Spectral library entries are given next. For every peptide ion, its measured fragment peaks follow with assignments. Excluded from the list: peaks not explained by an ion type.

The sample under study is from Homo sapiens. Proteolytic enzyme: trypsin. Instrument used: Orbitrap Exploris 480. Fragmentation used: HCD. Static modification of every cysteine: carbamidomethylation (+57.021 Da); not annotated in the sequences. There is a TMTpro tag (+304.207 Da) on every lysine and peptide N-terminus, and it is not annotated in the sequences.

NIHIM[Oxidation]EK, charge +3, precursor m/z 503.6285
110.071|100 <immonium H>
305.214|35 <tag ion>
335.203|16 <b3^2>
419.256|20 <b1>
451.319|34 <y1>
532.340|44 <b2>
562.352|4 <y2-H2O>
580.361|13 <y2>
641.404|7 <a3>
663.398|26 <y3-CH4SO>
669.399|18 <b3>
727.399|5 <y3>
776.483|9 <y4-CH4SO>
Estimated confidence: secure, 99%

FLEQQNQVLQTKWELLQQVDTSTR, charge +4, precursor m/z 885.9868
120.081|39 <immonium F>
159.091|18 <immonium W>
175.119|25 <y1>
242.150|12 <internal LQ>
243.108|30 <internal QN>
257.124|11 <internal QQ>
276.166|9 <y2>
305.214|30 <tag ion>
363.198|9 <y3>
452.282|51 <b1>
464.245|59 <y4>
524.274|10 <y9^2>
565.366|92 <b2>
579.271|27 <y5>
678.341|26 <y6>
694.409|100 <b3>
806.400|38 <y7>
822.467|86 <b4>
849.477|10 <internal TKWE>
917.435|11 <y8-NH3>
934.456|45 <y8>
950.526|45 <b5>
954.528|18 <y13^2>
1005.051|33 <y14^2>
1047.541|41 <y9>
1060.073|11 <y15-H2O^2>
1060.568|20 <y15-NH3^2>
1064.567|21 <b6>
1069.081|24 <y15^2>
1125.623|69 <y16^2>
1160.625|39 <y10>
1175.156|28 <y17^2>
1192.627|22 <b7>
1239.183|9 <y18^2>
1289.671|18 <y11>
1291.693|17 <b8>
1404.778|9 <b9>
1475.746|34 <y12>
Estimated confidence: secure, 99%

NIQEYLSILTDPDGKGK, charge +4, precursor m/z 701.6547
136.075|74 <immonium Y>
173.128|6 <internal LS-CO>
183.112|4 <internal LS-H2O>
201.123|8 <internal LS>
258.108|7 <internal QE>
305.214|12 <tag ion>
403.919|15 <y6^3>
419.257|18 <b1>
451.319|24 <y1>
470.825|5 <y3^2>
499.335|36 <y4^2>
508.341|6 <y2>
532.340|21 <b2>
556.849|20 <y5^2>
596.369|7 <y6-H2O^2>
605.375|100 <y6^2>
660.398|25 <b3>
662.888|9 <y7^2>
713.412|18 <y8^2>
761.445|5 <y9-NH3^2>
769.953|19 <y9^2>
789.441|89 <b4>
870.011|8 <y11^2>
952.502|31 <b5>
1065.591|13 <b6>
1134.609|34 <b7-H2O>
1152.619|10 <b7>
Estimated confidence: secure, 99%

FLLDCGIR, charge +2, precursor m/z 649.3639
120.081|57 <immonium F>
158.092|9 <y1-NH3>
175.119|43 <y1>
302.134|7 <y5-NH3^2>
305.214|48 <tag ion>
424.286|7 <a1>
452.282|33 <b1>
488.227|8 <y4-NH3>
505.254|100 <y4>
565.365|33 <b2>
620.281|7 <y5>
678.450|9 <b3>
793.476|27 <b4>
846.447|10 <y7>
1010.529|14 <b6>
Estimated confidence: secure, 99%